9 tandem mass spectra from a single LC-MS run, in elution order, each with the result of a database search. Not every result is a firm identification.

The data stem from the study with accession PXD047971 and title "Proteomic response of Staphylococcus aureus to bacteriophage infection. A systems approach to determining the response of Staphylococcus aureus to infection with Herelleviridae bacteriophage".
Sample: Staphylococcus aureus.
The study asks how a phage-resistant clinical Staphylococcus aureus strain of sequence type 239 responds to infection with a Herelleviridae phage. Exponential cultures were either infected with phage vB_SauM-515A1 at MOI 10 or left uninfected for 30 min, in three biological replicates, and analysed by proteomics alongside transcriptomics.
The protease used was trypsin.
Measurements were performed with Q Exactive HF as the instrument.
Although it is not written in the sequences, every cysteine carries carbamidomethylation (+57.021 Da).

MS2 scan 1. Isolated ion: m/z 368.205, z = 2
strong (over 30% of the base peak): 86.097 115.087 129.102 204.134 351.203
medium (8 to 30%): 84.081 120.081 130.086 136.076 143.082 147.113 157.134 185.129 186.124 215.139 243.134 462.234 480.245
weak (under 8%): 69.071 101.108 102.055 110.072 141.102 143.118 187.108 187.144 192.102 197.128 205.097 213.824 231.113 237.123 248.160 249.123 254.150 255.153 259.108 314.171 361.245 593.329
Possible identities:
  AAIEFGK (0.99)
Mods: none; Share of listed intensity explained: 86%
Marked peaks: 84.081 imm(K-NH3), 86.097 imm(L/I), 101.108 imm(K), 102.055 imm(E), 115.087 a2, 120.081 imm(F), 129.102 y1-H2O, 130.086 y1-NH3, 143.082 b2, 147.113 y1, 157.134 internal-AI-CO, 185.129 internal-AI, 186.124 y2-H2O, 187.108 y2-NH3, 204.134 y2, 205.097 internal-FG, 215.139 internal-IE-CO, 243.134 internal-IE, 314.171 internal-AIE, 351.203 y3, 462.234 y4-H2O, 480.245 y4, 593.329 y5

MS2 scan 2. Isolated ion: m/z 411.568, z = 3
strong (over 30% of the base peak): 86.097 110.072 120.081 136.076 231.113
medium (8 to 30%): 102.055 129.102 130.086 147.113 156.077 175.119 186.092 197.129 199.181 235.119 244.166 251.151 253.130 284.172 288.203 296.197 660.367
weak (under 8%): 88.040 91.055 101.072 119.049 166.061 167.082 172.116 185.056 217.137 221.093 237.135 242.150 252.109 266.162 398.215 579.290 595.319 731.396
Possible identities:
  LLQFPHVHNK (0.85)
Mods: none; Share of listed intensity explained: 52%
Marked peaks: 86.097 imm(L/I), 101.072 imm(Q), 110.072 imm(H), 120.081 imm(F), 129.102 y1-H2O, 130.086 y1-NH3, 147.113 y1, 199.181 a2, 235.119 internal-PH, 237.135 internal-HV, 242.150 internal-LQ, 252.109 internal-HN, 398.215 y3, 731.396 y6

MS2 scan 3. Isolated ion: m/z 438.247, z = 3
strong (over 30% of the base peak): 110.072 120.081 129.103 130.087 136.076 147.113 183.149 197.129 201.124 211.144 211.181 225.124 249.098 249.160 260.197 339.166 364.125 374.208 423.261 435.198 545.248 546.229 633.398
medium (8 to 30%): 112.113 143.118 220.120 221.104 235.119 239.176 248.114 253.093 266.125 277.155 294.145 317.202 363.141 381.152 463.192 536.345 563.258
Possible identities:
  QHDVTVPIYLK (0.99)
Mods: none; Share of listed intensity explained: 48%
Marked peaks: 110.072 imm(H), 129.103 y1-H2O, 130.087 y1-NH3, 136.076 imm(Y), 147.113 y1, 248.114 b2-H2O, 249.098 b2-NH3, 260.197 y2, 266.125 b2, 317.202 y5++, 363.141 b3-H2O, 364.125 b3-NH3, 374.208 internal-PIY, 381.152 b3, 423.261 y3, 463.192 b4-NH3, 536.345 y4, 563.258 b5-H2O, 633.398 y5

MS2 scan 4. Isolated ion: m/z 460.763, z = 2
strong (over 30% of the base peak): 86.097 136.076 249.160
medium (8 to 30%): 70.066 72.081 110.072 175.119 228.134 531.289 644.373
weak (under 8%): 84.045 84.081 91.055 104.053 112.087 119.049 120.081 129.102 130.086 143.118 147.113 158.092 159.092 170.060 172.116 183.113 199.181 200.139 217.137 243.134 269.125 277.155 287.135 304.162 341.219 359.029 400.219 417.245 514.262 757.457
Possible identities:
  YLLNIER (0.99)
Mods: none; Share of listed intensity explained: 78%; Source protein: Putative cysteine ligase BshC (bshC, Q99UT3)
Marked peaks: 84.045 imm(E-H2O), 86.097 imm(L/I), 112.087 imm(R-NH3), 136.076 imm(Y), 158.092 y1-NH3, 175.119 y1, 200.139 internal-LN-CO, 228.134 internal-LN, 243.134 internal-IE, 249.160 a2, 277.155 b2, 287.135 y2-NH3, 304.162 y2, 341.219 internal-LLN, 400.219 y3-NH3, 417.245 y3, 514.262 y4-NH3, 531.289 y4, 644.373 y5, 757.457 y6

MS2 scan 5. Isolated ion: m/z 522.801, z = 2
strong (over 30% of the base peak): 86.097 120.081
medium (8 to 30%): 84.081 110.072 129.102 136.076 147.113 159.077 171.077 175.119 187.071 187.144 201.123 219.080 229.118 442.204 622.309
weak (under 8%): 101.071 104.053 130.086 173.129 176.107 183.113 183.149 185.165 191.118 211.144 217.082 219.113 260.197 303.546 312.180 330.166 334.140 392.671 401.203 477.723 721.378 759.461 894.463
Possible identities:
  DAVTDIAVLK (0.90)
Mods: none; Share of listed intensity explained: 38%
Marked peaks: 84.081 imm(K-NH3), 86.097 imm(L/I), 129.102 y1-H2O, 130.086 y1-NH3, 147.113 y1, 159.077 a2, 187.071 b2, 260.197 y2, 330.166 internal-TDI, 401.203 internal-TDIA, 759.461 y7

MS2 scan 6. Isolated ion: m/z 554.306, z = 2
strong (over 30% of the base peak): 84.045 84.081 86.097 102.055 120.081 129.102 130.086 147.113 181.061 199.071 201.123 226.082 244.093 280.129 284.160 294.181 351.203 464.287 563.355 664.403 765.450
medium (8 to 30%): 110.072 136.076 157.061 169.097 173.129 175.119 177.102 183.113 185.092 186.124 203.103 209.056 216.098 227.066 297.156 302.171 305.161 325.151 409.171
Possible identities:
  ENVTTVLGFK (0.99)
Mods: none; Share of listed intensity explained: 78%; Source protein: DNA topoisomerase 3 (topB, Q99S17)
Marked peaks: 84.045 imm(E-H2O), 84.081 imm(K-NH3), 86.097 imm(L/I), 102.055 a1, 120.081 imm(F), 129.102 y1-H2O, 130.086 y1-NH3, 147.113 y1, 173.129 internal-VT-CO, 183.113 internal-VT-H2O, 185.092 internal-TT-H2O, 201.123 internal-VT, 203.103 internal-TT, 216.098 a2, 226.082 b2-H2O, 227.066 b2-NH3, 244.093 b2, 284.160 internal-VTT-H2O, 294.181 y2, 302.171 internal-VTT, 325.151 b3-H2O, 351.203 y3, 464.287 y4, 563.355 y5, 664.403 y6, 765.450 y7

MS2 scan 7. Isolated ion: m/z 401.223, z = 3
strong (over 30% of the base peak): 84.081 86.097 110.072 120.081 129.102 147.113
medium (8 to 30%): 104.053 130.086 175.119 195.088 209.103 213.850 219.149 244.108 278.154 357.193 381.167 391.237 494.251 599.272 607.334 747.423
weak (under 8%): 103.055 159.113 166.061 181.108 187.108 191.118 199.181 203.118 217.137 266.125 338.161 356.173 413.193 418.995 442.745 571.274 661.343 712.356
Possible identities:
  VFAHGWILMK (0.99)
Mods: none; Share of listed intensity explained: 81%; Source protein: Methionine--tRNA ligase (metG, P67578)
Marked peaks: 84.081 imm(K-NH3), 86.097 imm(L/I), 104.053 imm(M), 110.072 imm(H), 120.081 imm(F), 129.102 y1-H2O, 130.086 y1-NH3, 147.113 y1, 181.108 internal-AH-CO, 195.088 internal-HG, 209.103 internal-AH, 219.149 a2, 244.108 internal-GW, 266.125 internal-AHG, 278.154 y2, 356.173 internal-FAH, 357.193 internal-GWI, 381.167 internal-HGW, 391.237 y3, 413.193 internal-FAHG, 442.745 y7++, 494.251 b5-H2O, 747.423 y6

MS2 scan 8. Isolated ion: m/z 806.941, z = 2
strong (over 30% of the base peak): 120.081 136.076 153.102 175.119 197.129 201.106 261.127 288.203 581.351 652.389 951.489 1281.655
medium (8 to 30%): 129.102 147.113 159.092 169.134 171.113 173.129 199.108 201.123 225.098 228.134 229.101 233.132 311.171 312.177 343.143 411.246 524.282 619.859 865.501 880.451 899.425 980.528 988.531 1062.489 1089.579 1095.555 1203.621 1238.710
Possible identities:
  M(ox)LNPPLNQLTSQIK (0.60)
Marked peaks: 129.102 y1-H2O, 147.113 y1, 197.129 b2-CH4SO, 233.132 a2, 261.127 b2, 311.171 b3-CH4SO, 619.859 y11++, 1238.710 y11

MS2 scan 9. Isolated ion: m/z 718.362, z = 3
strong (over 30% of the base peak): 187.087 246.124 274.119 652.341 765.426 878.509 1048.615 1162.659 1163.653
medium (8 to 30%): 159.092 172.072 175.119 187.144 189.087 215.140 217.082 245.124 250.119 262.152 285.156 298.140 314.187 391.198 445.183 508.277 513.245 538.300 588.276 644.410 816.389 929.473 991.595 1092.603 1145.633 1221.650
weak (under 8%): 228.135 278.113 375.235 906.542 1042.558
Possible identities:
  SELPAEINEQLIVEYYSR (0.90)
Mods: none; Share of listed intensity explained: 15%; Source protein: Small ribosomal subunit protein uS4 (rpsD, P66562)
Marked peaks: 175.119 y1, 189.087 a2, 217.082 b2, 245.124 y2-NH3, 262.152 y2, 588.276 y4, 816.389 y6, 929.473 y7, 1042.558 y8
Looks chimeric with: SWNGLIINYLSR (2+), giving 274.119 b2, 375.235 y3, 445.183 b4, 538.300 y4, 652.341 y5, 765.426 y6, 878.509 y7, 991.595 y8, 1048.615 y9, 1162.659 y10